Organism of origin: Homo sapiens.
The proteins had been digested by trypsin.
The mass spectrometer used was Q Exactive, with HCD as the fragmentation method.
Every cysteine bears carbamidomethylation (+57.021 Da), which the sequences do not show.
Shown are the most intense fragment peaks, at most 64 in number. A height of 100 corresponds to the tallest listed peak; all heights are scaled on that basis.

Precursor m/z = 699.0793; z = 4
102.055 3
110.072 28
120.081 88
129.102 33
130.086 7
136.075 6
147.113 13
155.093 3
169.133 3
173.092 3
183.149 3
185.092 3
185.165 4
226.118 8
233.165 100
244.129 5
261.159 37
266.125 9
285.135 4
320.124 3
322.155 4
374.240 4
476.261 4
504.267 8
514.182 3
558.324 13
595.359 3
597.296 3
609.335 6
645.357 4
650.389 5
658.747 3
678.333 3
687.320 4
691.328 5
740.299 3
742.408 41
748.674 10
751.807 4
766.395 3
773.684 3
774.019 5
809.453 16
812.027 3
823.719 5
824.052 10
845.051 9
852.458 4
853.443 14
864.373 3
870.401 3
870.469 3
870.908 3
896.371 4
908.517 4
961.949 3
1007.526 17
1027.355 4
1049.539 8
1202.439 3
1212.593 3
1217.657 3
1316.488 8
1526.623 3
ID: FIVDGW[+15.9949]HEM[+15.9949]DAENPLHQPSPSLNK
Assignment confidence: leaning, 65%
Also possible: none of these [doubtful, 35%]
Observed mass: 2792.288 Da
Peak assignments: {"102.055": "imm. E", "110.072": "imm. H", "120.081": "imm. F", "129.102": "y1-18", "130.086": "y1-17", "147.113": "y1", "185.092": "internal PS", "226.118": "internal QP", "233.165": "a2", "244.129": "y2-17", "261.159": "b2", "266.125": "internal HQ", "374.240": "y3", "476.261": "internal PLHQ", "504.267": "y9^2", "558.324": "y5", "609.335": "y11^2", "645.357": "y6", "687.320": "y18^3", "742.408": "y7", "766.395": "y14^2", "773.684": "y20^3", "774.019": "y20^3 iso1", "812.027": "y21^3", "845.051": "b22^3", "852.458": "y8-18", "853.443": "y8-17", "870.469": "y8", "961.949": "y17^2", "1007.526": "y9", "1217.657": "y11"}